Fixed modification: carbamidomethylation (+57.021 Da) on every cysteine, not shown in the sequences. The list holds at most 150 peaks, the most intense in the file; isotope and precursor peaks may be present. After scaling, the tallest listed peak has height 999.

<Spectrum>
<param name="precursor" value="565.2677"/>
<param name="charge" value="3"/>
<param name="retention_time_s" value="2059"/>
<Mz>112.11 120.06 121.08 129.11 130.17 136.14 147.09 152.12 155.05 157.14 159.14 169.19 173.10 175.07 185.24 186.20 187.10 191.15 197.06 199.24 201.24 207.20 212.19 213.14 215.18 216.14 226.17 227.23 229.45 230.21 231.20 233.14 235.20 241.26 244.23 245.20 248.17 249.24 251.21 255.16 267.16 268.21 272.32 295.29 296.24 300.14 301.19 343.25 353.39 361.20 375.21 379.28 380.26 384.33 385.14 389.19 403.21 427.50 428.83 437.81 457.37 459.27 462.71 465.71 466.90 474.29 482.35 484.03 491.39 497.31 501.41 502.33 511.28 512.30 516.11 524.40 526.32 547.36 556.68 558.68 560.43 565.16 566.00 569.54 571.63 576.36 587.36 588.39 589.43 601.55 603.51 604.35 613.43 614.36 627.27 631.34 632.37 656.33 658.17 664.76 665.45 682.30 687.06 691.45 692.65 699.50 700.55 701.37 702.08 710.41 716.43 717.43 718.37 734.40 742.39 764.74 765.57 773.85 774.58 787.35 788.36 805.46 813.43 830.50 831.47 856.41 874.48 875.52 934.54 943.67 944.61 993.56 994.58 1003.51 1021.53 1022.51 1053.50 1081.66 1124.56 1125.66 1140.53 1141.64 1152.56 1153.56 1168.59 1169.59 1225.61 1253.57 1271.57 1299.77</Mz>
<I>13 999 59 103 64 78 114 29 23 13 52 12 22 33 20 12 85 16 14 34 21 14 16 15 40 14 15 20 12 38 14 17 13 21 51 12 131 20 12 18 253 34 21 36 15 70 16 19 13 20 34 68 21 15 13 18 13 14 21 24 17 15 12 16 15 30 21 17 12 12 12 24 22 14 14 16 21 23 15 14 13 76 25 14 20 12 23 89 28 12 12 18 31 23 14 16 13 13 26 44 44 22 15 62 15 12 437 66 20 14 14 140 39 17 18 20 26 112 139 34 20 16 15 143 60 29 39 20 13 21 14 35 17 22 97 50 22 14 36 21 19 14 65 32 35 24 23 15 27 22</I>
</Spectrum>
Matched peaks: 147.09: y(1) +K, 248.17: y(2) +T, 379.28: y(3) +M, 526.32: y(4) +F, 613.43: y(5) +S, 700.55: y(12)^2+, 773.85: y(13)^2+ +F, 295.29: b(2) +FF, 1168.59: b(10), 774.58: b(13)^2+ +FMT, 129.11: y(1)-H2O, 230.21: y(2)-H2O, 361.20: y(3)-H2O, 267.16: a(2), 120.06: imm(F), 380.26: y(3) 13C, 1169.59: b(10) 13C
Plausible peptides:
#1 FFATREEAESFMTK | very high, 99%
Calculated monoisotopic mass: 1692.7818 Da | Precursor mass error: -0.3 ppm | Explained intensity: 42% | Backbone bonds with an ion: 7 of 13 | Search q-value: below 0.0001 | Protein: UPF0381 protein YiiS (yiiS, P32162) | Observed mass: 1692.781 Da | Order not shown by the fragments: A3-E9

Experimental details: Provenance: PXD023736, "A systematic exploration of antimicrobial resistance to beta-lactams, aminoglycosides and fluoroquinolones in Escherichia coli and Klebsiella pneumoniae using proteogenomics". The sample analysed here came from Escherichia coli. Sample conditions: material: cell pellet; medium: Mueller-Hinton II broth; time: overnight culture. Proteins were proteolysed with trypsin. MS instrument: Orbitrap Fusion Lumos | fragmentation: HCD. Low-resolution MS/MS; allow 0.5 m/z on fragment masses.